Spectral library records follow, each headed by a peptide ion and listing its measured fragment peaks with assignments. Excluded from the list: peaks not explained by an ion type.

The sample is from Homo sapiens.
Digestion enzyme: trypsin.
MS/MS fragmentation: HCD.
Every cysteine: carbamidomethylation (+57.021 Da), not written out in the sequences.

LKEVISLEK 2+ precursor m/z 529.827
129.1022 / 100 y1-H2O;
130.0863 / 4 y1-NH3;
147.1126 / 7 y1;
173.1284 / 3 int IS-CO;
183.1124 / 1 int IS-H2O;
201.1235 / 5 int IS;
225.1594 / 3 b2-NH3;
229.1177 / 5 int EV;
242.1861 / 14 b2;
243.1336 / 2 int LE;
258.1440 / 9 y2-H2O;
276.1556 / 7 y2;
312.1563 / 1 int SLE-H2O;
324.1909 / 1 int EVI-H2O;
330.1640 / 4 int SLE;
342.2003 / 3 int EVI;
353.2175 / 2 b3-H2O;
357.2113 / 1 int KEV;
371.2288 / 9 b3;
389.2397 / 7 y3;
429.2350 / 4 int EVIS;
443.2478 / 3 int ISLE;
458.2564 / 1 y4-H2O;
464.7706 / 8 y8-NH3++;
470.2964 / 2 b4;
473.2811 / 11 y8++;
476.2707 / 19 y4;
589.3552 / 14 y5;
688.4227 / 23 y6;
799.4536 / 14 y7-H2O;
817.4651 / 58 y7;
945.5667 / 2 y8
Match probability: 99%